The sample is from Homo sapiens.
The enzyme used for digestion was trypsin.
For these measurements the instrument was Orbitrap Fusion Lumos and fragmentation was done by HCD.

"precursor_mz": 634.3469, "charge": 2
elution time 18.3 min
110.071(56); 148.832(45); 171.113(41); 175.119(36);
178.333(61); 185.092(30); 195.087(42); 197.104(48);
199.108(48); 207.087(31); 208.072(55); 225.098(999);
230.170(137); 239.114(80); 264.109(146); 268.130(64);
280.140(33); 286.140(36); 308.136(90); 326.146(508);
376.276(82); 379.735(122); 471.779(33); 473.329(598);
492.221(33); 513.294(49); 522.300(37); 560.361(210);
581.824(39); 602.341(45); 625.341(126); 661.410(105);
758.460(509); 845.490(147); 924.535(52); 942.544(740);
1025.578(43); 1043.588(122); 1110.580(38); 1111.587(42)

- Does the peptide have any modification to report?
  Yep: a TMT 6/10/11-plex tag on K10.

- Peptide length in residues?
  The peptide has 10 residues.

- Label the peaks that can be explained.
  376.276 y1, 473.329 y2, 560.361 y3, 661.410 y4, 758.460 y5, 379.735 y5^2, 845.490 y6, 942.544 y7, 471.779 y7^2, 1043.588 y8, 522.300 y8^2, 225.098 b2, 326.146 b3, 924.535 y7-H2O, 1025.578 y8-H2O, 513.294 y8-H2O^2, 581.824 y9-H2O^2, 207.087 b2-H2O, 308.136 b3-H2O, 492.221 b5-H2O, 197.104 a2, 625.341 prec-H2O^2, 171.113 TP-CO internal, 185.092 PS internal, 199.108 TP internal, 239.114 HT internal, 268.130 TPS-H2O internal, 286.140 TPS internal, 110.071 immonium H, 230.170 intact tag

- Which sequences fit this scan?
  SHTPSPTSPK(tmt) - 0.99